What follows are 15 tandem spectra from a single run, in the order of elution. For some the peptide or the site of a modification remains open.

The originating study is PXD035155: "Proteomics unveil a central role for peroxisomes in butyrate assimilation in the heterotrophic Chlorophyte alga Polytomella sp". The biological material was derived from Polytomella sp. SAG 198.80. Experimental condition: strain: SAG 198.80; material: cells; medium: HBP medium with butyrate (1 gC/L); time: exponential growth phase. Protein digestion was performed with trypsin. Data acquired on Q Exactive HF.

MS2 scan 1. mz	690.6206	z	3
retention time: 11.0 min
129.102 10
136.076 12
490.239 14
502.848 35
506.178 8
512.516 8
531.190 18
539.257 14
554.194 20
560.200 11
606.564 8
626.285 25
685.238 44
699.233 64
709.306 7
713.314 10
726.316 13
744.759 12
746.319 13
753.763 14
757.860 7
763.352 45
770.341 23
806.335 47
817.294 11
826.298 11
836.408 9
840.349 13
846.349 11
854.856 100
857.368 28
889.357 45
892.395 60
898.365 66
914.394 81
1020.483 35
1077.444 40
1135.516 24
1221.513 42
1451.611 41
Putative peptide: LC[Carbamidomethyl]SPC[Carbamidomethyl]SDNDKEC[Carbamidomethyl]INSNR picked at isotope +1, 99%
Modifications: carbamidomethylation on C2, carbamidomethylation on C5 and carbamidomethylation on C12 | Theoretical neutral mass: 2067.8408 Da
Ion assignments:
- 490.239: y4
- 763.352: y6
- 892.395: y7
- 1020.483: y8
- 1135.516: y9
- 1451.611: y12
- 726.316: y12(2+)
- 806.335: y13(2+)
- 854.856: y14(2+)
- 898.365: y15(2+)
- 746.319: y6-NH3
- 846.349: y14-NH3(2+)
- 889.357: y15-H2O(2+)

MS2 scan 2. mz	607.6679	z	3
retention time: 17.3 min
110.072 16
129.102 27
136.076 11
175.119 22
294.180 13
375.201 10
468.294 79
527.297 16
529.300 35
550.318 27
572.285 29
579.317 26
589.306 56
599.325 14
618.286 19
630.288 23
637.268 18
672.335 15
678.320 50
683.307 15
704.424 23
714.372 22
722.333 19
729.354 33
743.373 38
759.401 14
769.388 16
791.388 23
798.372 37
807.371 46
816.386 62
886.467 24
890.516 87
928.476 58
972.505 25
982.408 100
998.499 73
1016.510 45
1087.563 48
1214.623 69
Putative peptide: SREEGAVSISVVHPPVR picked at isotope +2, 99%
Modifications: none | Theoretical neutral mass: 1817.9748 Da
Ion assignments:
- 175.119: y1
- 468.294: y4
- 704.424: y6
- 890.516: y8
- 630.288: b6
- 729.354: b7
- 816.386: b8
- 1016.510: b10
- 1214.623: b12
- 798.372: b8-H2O
- 998.499: b10-H2O
- 294.180: int PPV
- 110.072: Imm-H

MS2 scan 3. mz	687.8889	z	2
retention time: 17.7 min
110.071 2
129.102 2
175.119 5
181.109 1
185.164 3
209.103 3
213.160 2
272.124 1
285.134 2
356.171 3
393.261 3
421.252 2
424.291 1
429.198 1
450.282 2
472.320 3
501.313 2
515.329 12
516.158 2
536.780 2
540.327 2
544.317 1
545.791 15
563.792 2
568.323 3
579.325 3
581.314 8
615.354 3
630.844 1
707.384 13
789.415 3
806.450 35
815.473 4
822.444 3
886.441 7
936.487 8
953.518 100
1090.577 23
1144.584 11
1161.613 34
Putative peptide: LVAHFVQEFKR picked at isotope +1, 99%
Modifications: none | Theoretical neutral mass: 1372.7616 Da
Ion assignments:
- 175.119: y1
- 450.282: y3
- 579.325: y4
- 707.384: y5
- 806.450: y6
- 953.518: y7
- 1090.577: y8
- 545.791: y8(2+)
- 1161.613: y9
- 581.314: y9(2+)
- 630.844: y10(2+)
- 213.160: b2
- 421.252: b4
- 568.323: b5
- 936.487: y7-NH3
- 1144.584: y9-NH3
- 185.164: a2
- 393.261: a4
- 540.327: a5
- 181.109: int AH-CO
- 209.103: int AH
- 285.134: int HF
- 356.171: int AHF
- 110.071: Imm-H

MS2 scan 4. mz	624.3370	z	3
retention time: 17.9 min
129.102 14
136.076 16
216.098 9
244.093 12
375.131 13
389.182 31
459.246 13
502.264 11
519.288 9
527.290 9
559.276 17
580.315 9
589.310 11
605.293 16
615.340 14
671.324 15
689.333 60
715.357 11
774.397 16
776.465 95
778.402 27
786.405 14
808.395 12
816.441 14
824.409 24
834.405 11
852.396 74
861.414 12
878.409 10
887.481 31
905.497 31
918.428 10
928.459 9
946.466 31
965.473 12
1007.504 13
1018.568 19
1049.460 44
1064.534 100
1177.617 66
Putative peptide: HHAITEYIEPYQIKK picked at isotope +1, 85% / something unlisted, 15%
Modifications: none | Theoretical neutral mass: 1868.9785 Da
Ion assignments:
- 776.465: y6
- 905.497: y7
- 459.246: b4
- 689.333: b6
- 852.396: b7
- 965.473: b8
- 129.102: y1-H2O
- 671.324: b6-H2O
- 389.182: int PYQ
- 502.264: int PYQI
- 136.076: Imm-Y

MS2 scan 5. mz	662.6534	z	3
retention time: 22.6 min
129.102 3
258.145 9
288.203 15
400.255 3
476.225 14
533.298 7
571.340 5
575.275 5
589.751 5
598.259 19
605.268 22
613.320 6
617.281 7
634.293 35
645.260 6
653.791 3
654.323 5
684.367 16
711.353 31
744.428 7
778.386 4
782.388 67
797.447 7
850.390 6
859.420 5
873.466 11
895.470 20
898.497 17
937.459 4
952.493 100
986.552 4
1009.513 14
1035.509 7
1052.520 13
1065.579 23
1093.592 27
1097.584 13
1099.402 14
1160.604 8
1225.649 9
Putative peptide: EEVDDTAGAAQTIASEHLK picked at isotope +1, 90%
Modifications: none | Theoretical neutral mass: 1983.9385 Da
Ion assignments:
- 613.320: y5
- 684.367: y6
- 797.447: y7
- 898.497: y8
- 1097.584: y10
- 1225.649: y12
- 129.102: y1-H2O
- 1009.513: y9-NH3

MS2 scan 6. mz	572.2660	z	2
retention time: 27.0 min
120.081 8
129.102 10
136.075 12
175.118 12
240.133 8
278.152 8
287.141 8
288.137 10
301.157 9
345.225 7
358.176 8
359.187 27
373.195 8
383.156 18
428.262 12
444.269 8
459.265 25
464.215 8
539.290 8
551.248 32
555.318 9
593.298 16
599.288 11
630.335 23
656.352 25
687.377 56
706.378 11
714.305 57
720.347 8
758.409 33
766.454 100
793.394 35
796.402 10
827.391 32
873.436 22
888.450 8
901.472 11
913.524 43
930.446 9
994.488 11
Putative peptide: EWLYSGEMK picked at isotope +1, 99%
Modifications: none | Theoretical neutral mass: 1141.5114 Da
Ion assignments:
- 278.152: y2
- 464.215: y4
- 551.248: y5
- 714.305: y6
- 827.391: y7
- 129.102: y1-H2O
- 136.075: Imm-Y

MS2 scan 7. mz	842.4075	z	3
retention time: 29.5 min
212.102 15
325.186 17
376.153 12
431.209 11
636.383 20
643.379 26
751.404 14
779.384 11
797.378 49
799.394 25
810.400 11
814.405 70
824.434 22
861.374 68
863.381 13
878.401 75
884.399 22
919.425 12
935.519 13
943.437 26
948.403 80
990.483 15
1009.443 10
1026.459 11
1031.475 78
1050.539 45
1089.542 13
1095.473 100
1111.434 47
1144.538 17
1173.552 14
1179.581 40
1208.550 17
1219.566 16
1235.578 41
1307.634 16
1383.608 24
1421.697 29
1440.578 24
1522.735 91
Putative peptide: SSIEESQQITNQEDALDYIGKR picked at isotope +1, 35% / SSIEESQ[Deamidated]QITNQEDALDYIGKR, 30% / SSIEESQQ[Deamidated]ITNQEDALDYIGKR, 20%
Either deamidation, or the instrument picked a heavier isotope.
Ion assignments (first sequence):
- 636.383: y5
- 751.404: y6
- 935.519: y8
- 1050.539: y9
- 1179.581: y10
- 1307.634: y11
- 1421.697: y12
- 1522.735: y13

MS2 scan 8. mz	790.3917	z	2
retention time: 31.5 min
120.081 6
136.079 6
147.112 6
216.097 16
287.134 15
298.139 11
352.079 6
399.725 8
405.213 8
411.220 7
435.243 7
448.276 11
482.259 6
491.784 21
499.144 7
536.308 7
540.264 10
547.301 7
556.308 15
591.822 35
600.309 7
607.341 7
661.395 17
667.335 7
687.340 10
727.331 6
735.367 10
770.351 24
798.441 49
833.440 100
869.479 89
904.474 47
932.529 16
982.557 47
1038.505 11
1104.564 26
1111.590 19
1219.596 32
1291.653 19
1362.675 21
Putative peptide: VFC[Trioxidation]AEIAHNVSTLK, 85% / something unlisted, 15%
Modifications: trioxidation on C3 | Theoretical neutral mass: 1578.7712 Da | Precursor error: -1.5 ppm
Ion assignments:
- 147.112: y1
- 448.276: y4
- 661.395: y6
- 798.441: y7
- 399.725: y7(2+)
- 869.479: y8
- 435.243: y8(2+)
- 982.557: y9
- 491.784: y9(2+)
- 1111.590: y10
- 556.308: y10(2+)
- 591.822: y11(2+)
- 547.301: y10-H2O(2+)
- 352.079: int C[Trioxidation]AE
- 499.144: int FC[Trioxidation]AE
- 120.081: Imm-F

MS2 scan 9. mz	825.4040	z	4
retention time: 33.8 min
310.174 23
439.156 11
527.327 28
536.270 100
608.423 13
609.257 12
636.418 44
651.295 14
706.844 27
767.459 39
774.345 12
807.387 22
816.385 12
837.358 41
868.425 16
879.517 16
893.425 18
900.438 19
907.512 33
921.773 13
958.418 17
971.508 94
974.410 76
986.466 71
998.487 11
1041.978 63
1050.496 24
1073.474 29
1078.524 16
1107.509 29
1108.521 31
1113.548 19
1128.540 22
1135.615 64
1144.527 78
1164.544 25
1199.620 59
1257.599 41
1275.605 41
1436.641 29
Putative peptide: VR[Methyl]PIGVMGM[Oxidation]LDQGEGDDKLIAVHADDPEYK, 35% / something unlisted, 65%
Ion assignments:
- 310.174: y2
- 536.270: y4
- 651.295: y5
- 837.358: y7
- 974.410: y8
- 1073.474: y9
- 1144.527: y10
- 1257.599: y11
- 893.425: y16(2+)
- 986.466: y18(2+)
- 1050.496: y19(2+)
- 1164.544: y21(2+)
- 636.418: b6
- 767.459: b7
- 971.508: b9
- 1199.620: b11
- 1113.548: b21(2+)
- 921.773: b26(3+)
- 1041.978: y19-NH3(2+)
- 907.512: b9-CH4SO
- 608.423: a6
- 439.156: int HADD

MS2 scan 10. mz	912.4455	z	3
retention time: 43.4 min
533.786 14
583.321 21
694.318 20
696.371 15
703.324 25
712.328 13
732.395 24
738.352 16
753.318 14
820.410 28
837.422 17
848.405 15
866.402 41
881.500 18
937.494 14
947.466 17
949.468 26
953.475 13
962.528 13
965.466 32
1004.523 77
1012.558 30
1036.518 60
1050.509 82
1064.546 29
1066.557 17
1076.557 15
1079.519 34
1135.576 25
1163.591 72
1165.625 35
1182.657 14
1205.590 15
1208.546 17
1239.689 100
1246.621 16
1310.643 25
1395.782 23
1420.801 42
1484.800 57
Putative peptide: HPLM[Oxidation]EELVNENTFITEDSVQLMK picked at isotope +2, 85% / something unlisted, 15%
Modifications: oxidation on M4 | Theoretical neutral mass: 2732.3037 Da
Ion assignments:
- 820.410: y7
- 949.468: y8
- 1050.509: y9
- 1163.591: y10
- 1310.643: y11
- 753.318: b6
- 866.402: b7
- 965.466: b8
- 1079.519: b9
- 1208.546: b10
- 712.328: b12(2+)
- 848.405: b7-H2O
- 947.466: b8-H2O
- 703.324: b12-H2O(2+)

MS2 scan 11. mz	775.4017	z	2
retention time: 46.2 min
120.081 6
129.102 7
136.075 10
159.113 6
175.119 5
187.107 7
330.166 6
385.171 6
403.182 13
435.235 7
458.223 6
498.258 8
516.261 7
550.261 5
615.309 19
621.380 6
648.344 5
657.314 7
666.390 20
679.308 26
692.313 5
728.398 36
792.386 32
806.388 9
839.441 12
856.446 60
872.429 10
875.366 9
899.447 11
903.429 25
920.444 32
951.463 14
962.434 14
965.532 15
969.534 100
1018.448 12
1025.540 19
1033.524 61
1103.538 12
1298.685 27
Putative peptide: SVTDILQIEDM[Oxidation]LR picked at isotope +1, 99%
Modifications: oxidation on M11 | Theoretical neutral mass: 1547.7865 Da
Ion assignments:
- 175.119: y1
- 435.235: y3
- 550.261: y4
- 679.308: y5
- 792.386: y6
- 920.444: y7
- 1033.524: y8
- 187.107: b2
- 403.182: b4
- 516.261: b5
- 615.309: y5-CH4SO
- 856.446: y7-CH4SO
- 903.429: y7-NH3
- 969.534: y8-CH4SO
- 1298.685: y11-CH4SO
- 385.171: b4-H2O
- 498.258: b5-H2O
- 159.113: a2
- 330.166: int TDI

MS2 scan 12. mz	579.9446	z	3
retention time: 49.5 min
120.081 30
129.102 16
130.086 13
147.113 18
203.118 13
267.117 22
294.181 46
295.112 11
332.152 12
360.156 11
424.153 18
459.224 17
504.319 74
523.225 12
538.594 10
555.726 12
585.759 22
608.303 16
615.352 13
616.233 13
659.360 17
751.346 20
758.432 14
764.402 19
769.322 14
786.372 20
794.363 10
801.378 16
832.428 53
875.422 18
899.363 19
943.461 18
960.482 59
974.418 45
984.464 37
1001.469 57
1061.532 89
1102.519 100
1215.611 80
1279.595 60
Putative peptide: M[Oxidation]FEVLTSQMEPLFK, carrying a sodium ion in place of a proton (+21.982 Da) at an undetermined site, 90%
Ion assignments:
- 147.113: y1
- 294.181: y2
- 504.319: y4
- 786.372: y6
- 1001.469: y8
- 1102.519: y9
- 1215.611: y10
- 608.303: y10(2+)
- 295.112: b2
- 424.153: b3
- 523.225: b4
- 129.102: y1-H2O
- 130.086: y1-NH3
- 984.464: y8-NH3
- 360.156: b3-CH4SO
- 459.224: b4-CH4SO
- 267.117: a2
- 120.081: Imm-F

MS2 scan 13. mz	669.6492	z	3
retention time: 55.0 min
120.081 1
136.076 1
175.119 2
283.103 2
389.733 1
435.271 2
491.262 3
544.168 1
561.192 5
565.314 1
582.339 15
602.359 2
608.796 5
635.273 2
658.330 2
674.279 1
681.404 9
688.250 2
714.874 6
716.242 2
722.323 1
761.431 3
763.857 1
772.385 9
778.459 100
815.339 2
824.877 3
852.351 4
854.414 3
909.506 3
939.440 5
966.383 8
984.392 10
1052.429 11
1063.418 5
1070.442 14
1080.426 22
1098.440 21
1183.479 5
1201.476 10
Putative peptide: not identified

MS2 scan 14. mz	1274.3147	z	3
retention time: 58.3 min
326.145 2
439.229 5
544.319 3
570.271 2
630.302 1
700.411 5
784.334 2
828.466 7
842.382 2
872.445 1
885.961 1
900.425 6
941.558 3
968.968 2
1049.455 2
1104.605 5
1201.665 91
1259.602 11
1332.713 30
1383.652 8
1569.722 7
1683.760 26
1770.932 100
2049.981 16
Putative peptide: YFNPIGAHPSGEIGENPVGIPNNLMPYIQGVALGQR picked at isotope +1, 90%
Modifications: none | Theoretical neutral mass: 3818.9203 Da
Ion assignments:
- 544.319: y5
- 700.411: y7
- 828.466: y8
- 941.558: y9
- 1104.605: y10
- 1201.665: y11
- 1332.713: y12
- 1770.932: y16
- 885.961: y16(2+)
- 900.425: b8
- 1383.652: b13
- 1569.722: b15
- 1683.760: b16
- 842.382: b16(2+)
- 968.968: b19(2+)
- 2049.981: b20
- 326.145: int PNN
- 439.229: int IPNN
- 570.271: int PNNLM

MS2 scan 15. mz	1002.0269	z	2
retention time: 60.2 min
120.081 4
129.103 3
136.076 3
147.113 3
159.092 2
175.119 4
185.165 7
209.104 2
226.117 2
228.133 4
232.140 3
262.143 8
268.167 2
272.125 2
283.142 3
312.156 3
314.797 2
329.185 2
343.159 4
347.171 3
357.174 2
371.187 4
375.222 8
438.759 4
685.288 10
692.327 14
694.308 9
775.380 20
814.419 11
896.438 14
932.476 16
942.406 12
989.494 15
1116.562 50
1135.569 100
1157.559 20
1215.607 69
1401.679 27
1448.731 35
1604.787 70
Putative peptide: IVADGVDVVPEVWQVLDK with a sodium ion in place of a proton (+21.982 Da); the site is not settled, 40% / something unlisted, 60%
Ion assignments:
- 147.113: y1
- 262.143: y2
- 375.222: y3
- 1135.569: y9
- 1448.731: y12
- 1116.562: b11
- 1215.607: b12
- 1401.679: b13
- 129.103: y1-H2O
- 185.165: a2
- 228.133: int QV
- 272.125: int DGV
- 343.159: int VADG
- 371.187: int GVDV
- 159.092: Imm-W